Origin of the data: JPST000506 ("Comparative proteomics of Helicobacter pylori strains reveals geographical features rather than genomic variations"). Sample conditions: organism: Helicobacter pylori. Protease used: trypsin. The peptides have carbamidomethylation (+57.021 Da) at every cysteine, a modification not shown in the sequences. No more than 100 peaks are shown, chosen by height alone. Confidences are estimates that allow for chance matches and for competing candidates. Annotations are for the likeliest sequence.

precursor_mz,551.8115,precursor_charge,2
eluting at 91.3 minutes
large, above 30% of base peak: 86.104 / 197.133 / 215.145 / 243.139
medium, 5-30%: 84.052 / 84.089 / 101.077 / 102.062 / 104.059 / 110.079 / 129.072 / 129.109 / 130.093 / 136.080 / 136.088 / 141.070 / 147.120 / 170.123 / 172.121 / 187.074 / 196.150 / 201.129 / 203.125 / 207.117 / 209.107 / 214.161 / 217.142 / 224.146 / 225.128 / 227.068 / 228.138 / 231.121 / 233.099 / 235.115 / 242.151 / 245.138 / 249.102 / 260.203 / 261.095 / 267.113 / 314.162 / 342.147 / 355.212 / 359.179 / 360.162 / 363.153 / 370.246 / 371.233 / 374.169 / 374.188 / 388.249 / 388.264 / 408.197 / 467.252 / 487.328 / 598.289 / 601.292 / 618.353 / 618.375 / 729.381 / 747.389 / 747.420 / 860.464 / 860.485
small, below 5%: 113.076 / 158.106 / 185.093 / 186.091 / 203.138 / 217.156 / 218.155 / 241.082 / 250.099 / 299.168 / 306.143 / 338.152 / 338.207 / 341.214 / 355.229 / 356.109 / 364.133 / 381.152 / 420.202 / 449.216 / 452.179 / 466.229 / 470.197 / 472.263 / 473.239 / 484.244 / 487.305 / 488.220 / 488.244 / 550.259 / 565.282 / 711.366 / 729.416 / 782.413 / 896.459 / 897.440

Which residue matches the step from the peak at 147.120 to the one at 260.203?
Peak-to-peak difference 113.083; matches leucine or isoleucine (L/I), residue mass 113.084.

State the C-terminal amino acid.
That is lysine (K).

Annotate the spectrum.
* 147.120 = y1 +K
* 260.203 = y2 +I
* 388.249 = y3 +Q
* 487.328 = y4 +V
* 618.375 = y5 +M
* 747.420 = y6 +E
* 860.485 = y7 +L
* 487.305 = y8^2+ +L
* 243.139 = b2 +EL
* 130.093 = y1-NH3
* 370.246 = y3-H2O
* 371.233 = y3-NH3
* 729.381 = y6-H2O
* 225.128 = b2-H2O
* 338.207 = b3-H2O
* 467.252 = b4-H2O
* 598.289 = b5-H2O
* 215.145 = a2
* 359.179 = MVQ internal
* 360.162 = EMV internal
* 472.263 = MVQI internal
* 488.220 = EMVQ internal

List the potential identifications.
ELLEMVQIK
Confidence: confident

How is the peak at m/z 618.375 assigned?
m/z 618.375 is y5: the last 5 residues (MVQIK), charge 1+.

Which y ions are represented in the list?
y1, y2, y3, y4, y5, y6, y7 and y8.

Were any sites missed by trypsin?
Missed sites: 0.

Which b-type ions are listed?
b2.